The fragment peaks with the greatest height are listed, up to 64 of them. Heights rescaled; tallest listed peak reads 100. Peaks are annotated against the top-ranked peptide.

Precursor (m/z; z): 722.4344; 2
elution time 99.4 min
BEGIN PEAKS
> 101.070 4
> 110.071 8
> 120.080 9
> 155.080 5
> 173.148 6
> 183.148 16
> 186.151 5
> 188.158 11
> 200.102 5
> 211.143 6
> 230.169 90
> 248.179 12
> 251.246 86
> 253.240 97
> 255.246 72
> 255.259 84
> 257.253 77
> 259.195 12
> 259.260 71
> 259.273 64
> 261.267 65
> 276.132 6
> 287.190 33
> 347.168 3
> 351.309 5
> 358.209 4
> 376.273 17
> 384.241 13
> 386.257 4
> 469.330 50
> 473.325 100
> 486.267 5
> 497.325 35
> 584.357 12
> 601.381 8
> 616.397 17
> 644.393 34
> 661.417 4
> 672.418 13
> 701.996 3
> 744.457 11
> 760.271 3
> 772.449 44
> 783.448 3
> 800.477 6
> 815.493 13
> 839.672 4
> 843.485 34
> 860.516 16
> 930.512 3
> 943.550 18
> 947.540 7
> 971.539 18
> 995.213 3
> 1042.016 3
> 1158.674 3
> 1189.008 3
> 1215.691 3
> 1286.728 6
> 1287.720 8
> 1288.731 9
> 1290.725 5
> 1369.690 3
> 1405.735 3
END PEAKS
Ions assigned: 376.273 y1 +K(+229.16) | 473.325 y2 +P | 601.381 y3 +Q | 672.418 y4 +A | 800.477 y5 +Q | 947.540 y6 +F | 287.190 b1 +(+229.16)-G | 384.241 b2 +P | 497.325 b3 +I | 644.393 b4 +F | 772.449 b5 +Q | 843.485 b6 +A | 971.539 b7 +Q | 584.357 y3-NH3 | 783.448 y5-NH3 | 930.512 y6-NH3 | 259.195 a1 | 469.330 a3 | 616.397 a4 | 744.457 a5 | 815.493 a6 | 943.550 a7 | 347.168 internal FQA | 358.209 internal PIF | 486.267 internal PIFQ | 101.070 immonium Q | 120.080 immonium F | 230.169 intact tag
Candidates:
1. (+229.16)-GPIFQAQPK(+229.16) [99%]
Molecular formula: C62[13C]8H112N14[15N]2O16 | Monoisotopic mass: 1442.8651 Da | Share of listed intensity explained: 44% | Protein match: Contactin 1 (MGAL_10B053226, A0A8B6GW36) | Location: 183-191 | Species: Mytilus galloprovincialis | Residues the ladder does not order: none

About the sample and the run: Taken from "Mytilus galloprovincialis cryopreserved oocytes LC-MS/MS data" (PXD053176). The sample analysed here came from Mytilus galloprovincialis. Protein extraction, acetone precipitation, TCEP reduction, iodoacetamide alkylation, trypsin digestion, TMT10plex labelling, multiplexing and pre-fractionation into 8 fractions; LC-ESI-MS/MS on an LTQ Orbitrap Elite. Recorded for this sample: material: oocytes; multiplexed conditions: seawater control, DMSO 1.5 M, ethylene glycol 1.5 M, each cryoprotectant with flash freezing or monitored slow freezing; fraction: 7. Enzymatic digestion was performed using trypsin. Acquisition was done on LTQ Orbitrap Elite.